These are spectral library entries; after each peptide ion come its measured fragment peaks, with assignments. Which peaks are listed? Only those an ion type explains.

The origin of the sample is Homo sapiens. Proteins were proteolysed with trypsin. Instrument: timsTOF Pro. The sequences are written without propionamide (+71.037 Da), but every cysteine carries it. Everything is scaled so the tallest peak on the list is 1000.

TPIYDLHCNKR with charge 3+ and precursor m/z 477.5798
364.686, 199 "y(5)++"
392.183, 112 "int IYD"
421.228, 229 "y(6)++"
421.732, 244 "y(6)++ M+1"
443.897, 103 "y(10)+++"
469.738, 60 "y(7)-H2O++"
489.236, 250 "int PIYD"
551.264, 76 "y(8)-H2O++"
560.274, 1000 "y(8)++"
591.305, 729 "y(4)+"
616.817, 440 "y(9)++"
665.346, 143 "y(10)++"
711.341, 97 "y(5)-NH3+"
728.363, 445 "y(5)+"
824.414, 39 "y(6)-NH3+"
841.441, 200 "y(6)+"
956.467, 162 "y(7)+"
1119.531, 82 "y(8)+"
Confidence in the match: confident, 99%

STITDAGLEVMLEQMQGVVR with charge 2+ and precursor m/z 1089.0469
430.277, 90 "y(4)+"
500.239, 382 "b(5)-H2O+"
518.240, 96 "b(5)+"
558.338, 411 "y(5)+"
571.274, 162 "b(6)-H2O+"
589.272, 111 "b(6)+"
646.297, 225 "b(7)+"
689.387, 122 "y(6)+"
741.375, 217 "b(8)-H2O+"
759.386, 115 "b(8)+"
800.411, 165 "y(7)-NH3+"
817.428, 138 "y(7)+"
821.420, 93 "y(15)-H2O++"
830.437, 133 "y(15)++"
888.429, 204 "b(9)+"
946.481, 1000 "y(8)+"
987.491, 90 "b(10)+"
1059.556, 167 "y(9)+"
1118.522, 90 "b(11)+"
1190.593, 492 "y(10)+"
1289.666, 380 "y(11)+"
1418.701, 199 "y(12)+"
Confidence in the match: confident, 99%